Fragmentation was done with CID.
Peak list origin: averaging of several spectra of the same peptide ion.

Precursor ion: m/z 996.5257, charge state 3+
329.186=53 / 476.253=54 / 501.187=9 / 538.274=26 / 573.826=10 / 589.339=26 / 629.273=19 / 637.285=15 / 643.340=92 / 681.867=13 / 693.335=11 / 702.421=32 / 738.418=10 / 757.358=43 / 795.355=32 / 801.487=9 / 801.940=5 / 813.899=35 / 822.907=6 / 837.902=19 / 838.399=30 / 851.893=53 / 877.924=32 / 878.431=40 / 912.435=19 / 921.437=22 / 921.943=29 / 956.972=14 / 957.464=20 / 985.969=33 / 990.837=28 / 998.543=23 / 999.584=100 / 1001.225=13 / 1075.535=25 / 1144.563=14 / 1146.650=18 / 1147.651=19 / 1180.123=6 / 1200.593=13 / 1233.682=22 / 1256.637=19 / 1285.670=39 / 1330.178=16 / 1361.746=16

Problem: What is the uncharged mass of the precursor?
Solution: By the relation M = (m/z − 1.00728) × 3, M is 2986.555 Da.

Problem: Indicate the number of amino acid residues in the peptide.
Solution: 27 amino acid residues.

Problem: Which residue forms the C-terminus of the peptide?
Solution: Arginine, written R.

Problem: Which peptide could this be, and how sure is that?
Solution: ADGEQKPFAQAELQLQSFPTVLLFPGR
Estimated probability: 0.99

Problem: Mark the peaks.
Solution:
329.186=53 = y3 / 476.253=54 = y4 / 501.187=9 = b5 / 538.274=26 = ? / 573.826=10 = y10²⁺ / 589.339=26 = y5 / 629.273=19 = b6 / 637.285=15 = ? / 643.340=92 = ? / 681.867=13 = ? / 693.335=11 = b13²⁺ / 702.421=32 = y6 / 738.418=10 = ? / 757.358=43 = b14²⁺ / 795.355=32 = ? / 801.487=9 = y7 / 801.940=5 = y14²⁺ / 813.899=35 = b15²⁺ / 822.907=6 = ? / 837.902=19 = ? / 838.399=30 = ? / 851.893=53 = ? / 877.924=32 = b16²⁺ / 878.431=40 = b16²⁺ 13C / 912.435=19 = b17-H2O²⁺ / 921.437=22 = b17²⁺ / 921.943=29 = b17²⁺ 13C / 956.972=14 = ? / 957.464=20 = ? / 985.969=33 = b18-H2O²⁺ / 990.837=28 = p-NH3³⁺ / 998.543=23 = ? / 999.584=100 = y9 / 1001.225=13 = ? / 1075.535=25 = ? / 1144.563=14 = ? / 1146.650=18 = y10 / 1147.651=19 = y10 13C / 1180.123=6 = y21²⁺ / 1200.593=13 = ? / 1233.682=22 = y11 / 1256.637=19 = b23²⁺ / 1285.670=39 = ? / 1330.178=16 = b24²⁺ / 1361.746=16 = y12

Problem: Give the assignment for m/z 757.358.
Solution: Peak at m/z 757.358, assigned b14²⁺: the first 14 residues (ADGEQKPFAQAELQ), charge 2+.

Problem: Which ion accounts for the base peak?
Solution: The identity of the m/z 999.584 peak is y9: the last 9 residues (PTVLLFPGR), charge 1+.

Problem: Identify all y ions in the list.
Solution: y3, y4, y5, y6, y7, y9, y10, y11, y12, y14 and y21.